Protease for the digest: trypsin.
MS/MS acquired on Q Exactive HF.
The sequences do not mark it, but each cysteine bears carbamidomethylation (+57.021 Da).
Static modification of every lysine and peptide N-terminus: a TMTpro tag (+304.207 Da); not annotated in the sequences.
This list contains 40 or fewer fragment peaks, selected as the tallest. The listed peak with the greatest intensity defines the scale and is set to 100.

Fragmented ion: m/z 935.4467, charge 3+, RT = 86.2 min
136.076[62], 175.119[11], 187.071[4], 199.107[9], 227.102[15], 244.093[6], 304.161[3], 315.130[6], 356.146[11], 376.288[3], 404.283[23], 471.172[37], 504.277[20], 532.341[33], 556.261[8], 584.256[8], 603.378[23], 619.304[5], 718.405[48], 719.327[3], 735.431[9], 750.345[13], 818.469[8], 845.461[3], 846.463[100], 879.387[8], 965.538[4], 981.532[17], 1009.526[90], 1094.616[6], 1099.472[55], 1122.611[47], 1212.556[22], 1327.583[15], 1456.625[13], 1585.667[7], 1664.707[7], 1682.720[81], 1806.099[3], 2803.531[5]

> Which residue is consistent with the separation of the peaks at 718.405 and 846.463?
The two peaks differ by 128.058; this matches glutamine (Q), residue mass 128.059.

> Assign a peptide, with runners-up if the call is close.
VQADQYIPEEDIYGEMDSIER
Probability: 99%
Runners-up: none

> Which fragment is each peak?
- b5, 846.463
- b6, 1009.526
- y14, 1682.720
- immonium Y, 136.076
- y9, 1099.472
- b4, 718.405
- b7, 1122.611
- int. PEED, 471.172
- b2, 532.341
- b3, 603.378
- b1, 404.283
- y10, 1212.556
- y4, 504.277
- a6, 981.532
- int. PE, 227.102
- y11, 1327.583
- y12, 1456.625
- y6, 750.345
- int. PEE, 356.146
- y1, 175.119
- int. PE-CO, 199.107
- a5, 818.469
- int. PEEDI, 584.256
- y7, 879.387
- y14-H2O, 1664.707
- y13, 1585.667
- a7, 1094.616
- int. QAD, 315.130
- int. DQ, 244.093
- y5, 619.304
- int. AD, 187.071
- y2, 304.161
- a1, 376.288

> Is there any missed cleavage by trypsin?
No.

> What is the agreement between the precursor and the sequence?
Taking 935.4467 as the calculated m/z, the error equals 0.0 ppm.

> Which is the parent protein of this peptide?
MICAL-like protein 1 (Micall1, D3ZQL6), residues 665 to 685.